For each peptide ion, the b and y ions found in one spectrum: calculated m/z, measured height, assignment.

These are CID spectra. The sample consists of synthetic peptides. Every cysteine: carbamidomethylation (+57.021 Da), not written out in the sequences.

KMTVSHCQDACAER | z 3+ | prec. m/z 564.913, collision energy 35
175.119[4] "y(1)"
181.099[1] "b(3)^2"
188.103[1] "y(3)^2"
260.143[5] "b(2)"
268.118[1] "y(4)^2"
274.149[1] "b(5)^2"
303.637[1] "y(5)^2"
304.162[3] "y(2)"
342.679[5] "b(6)^2"
361.150[1] "y(6)^2"
361.190[1] "b(3)"
375.199[6] "y(3)"
422.694[10] "b(7)^2"
425.180[3] "y(7)^2"
460.259[3] "b(4)"
486.723[9] "b(8)^2"
535.229[28] "y(4)"
544.237[18] "b(9)^2"
547.291[8] "b(5)"
573.724[15] "y(9)^2"
579.755[5] "b(10)^2"
606.266[36] "y(5)"
617.240[26] "y(10)^2"
659.771[3] "b(11)^2"
666.775[17] "y(11)^2"
684.350[20] "b(6)"
695.289[7] "b(12)^2"
717.298[100] "y(12)^2"
721.293[31] "y(6)"
759.810[12] "b(13)^2"
844.380[3] "b(7)"
849.352[20] "y(7)"
972.439[1] "b(8)"
1009.383[16] "y(8)"
1087.466[1] "b(9)"
1146.442[2] "y(9)"
1158.503[1] "b(10)"
1233.474[2] "y(10)"
1332.542[1] "y(11)"
1433.590[1] "y(12)"

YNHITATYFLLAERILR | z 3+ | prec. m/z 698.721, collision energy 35
201.147[1] "y(3)^2"
278.114[1] "b(2)"
279.198[3] "y(4)^2"
288.203[1] "y(2)"
315.156[1] "b(5)^2"
379.238[1] "y(6)^2"
401.198[1] "b(7)^2"
401.287[1] "y(3)"
415.172[13] "b(3)"
492.322[1] "y(8)^2"
528.257[7] "b(4)"
556.264[1] "b(9)^2"
557.388[2] "y(4)"
629.304[2] "b(5)"
647.388[2] "y(10)^2"
669.348[3] "b(11)^2"
686.431[2] "y(5)"
697.911[1] "y(11)^2"
704.867[1] "b(12)^2"
733.430[11] "y(12)^2"
757.468[1] "y(6)"
769.388[1] "b(13)^2"
783.954[100] "y(13)^2"
801.389[2] "b(7)"
840.496[65] "y(14)^2"
847.438[2] "b(14)^2"
870.552[1] "y(7)"
903.981[1] "b(15)^2"
909.025[33] "y(15)^2"
960.523[2] "b(16)^2"
964.452[1] "b(8)"
966.047[1] "y(16)^2"
983.636[2] "y(8)"
1111.521[1] "b(9)"
1130.704[1] "y(9)"
1293.768[1] "y(10)"
1408.726[1] "b(12)"
1465.853[1] "y(12)"
1537.769[1] "b(13)"

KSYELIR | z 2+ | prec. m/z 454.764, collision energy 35
175.119[9] "y(1)"
216.134[2] "b(2)"
265.668[1] "y(4)^2"
288.203[4] "y(2)"
311.166[1] "b(5)^2"
347.200[1] "y(5)^2"
379.198[2] "b(3)"
390.716[2] "y(6)^2"
401.287[12] "y(3)"
508.240[2] "b(4)"
530.330[11] "y(4)"
621.324[2] "b(5)"
693.393[28] "y(5)"
734.408[6] "b(6)"
780.425[100] "y(6)"

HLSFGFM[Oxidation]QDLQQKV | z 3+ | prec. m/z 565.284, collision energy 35
243.129[1] "b(4)^2"
246.181[13] "y(2)"
251.150[1] "b(2)"
251.653[1] "y(4)^2"
308.195[1] "y(5)^2"
338.182[2] "b(3)"
345.174[2] "b(6)^2"
365.708[1] "y(6)^2"
374.240[11] "y(3)"
418.692[40] "b(7)^2"
429.738[4] "y(7)^2"
482.721[14] "b(8)^2"
485.251[10] "b(4)"
502.298[14] "y(4)"
503.255[19] "y(8)^2"
540.234[14] "b(9)^2"
542.272[10] "b(5)"
576.790[1] "y(9)^2"
596.776[38] "b(10)^2"
605.300[1] "y(10)^2"
615.382[7] "y(5)"
660.806[34] "b(11)^2"
689.341[20] "b(6)"
722.350[2] "y(12)^2"
724.835[74] "b(12)^2"
730.409[10] "y(6)"
788.882[100] "b(13)^2"
836.376[8] "b(7)"
858.468[11] "y(7)"
964.435[2] "b(8)"
1005.503[1] "y(8)"
1079.462[3] "b(9)"
1152.572[1] "y(9)"
1192.546[3] "b(10)"
1209.593[1] "y(10)"
1320.604[1] "b(11)"
1448.663[2] "b(12)"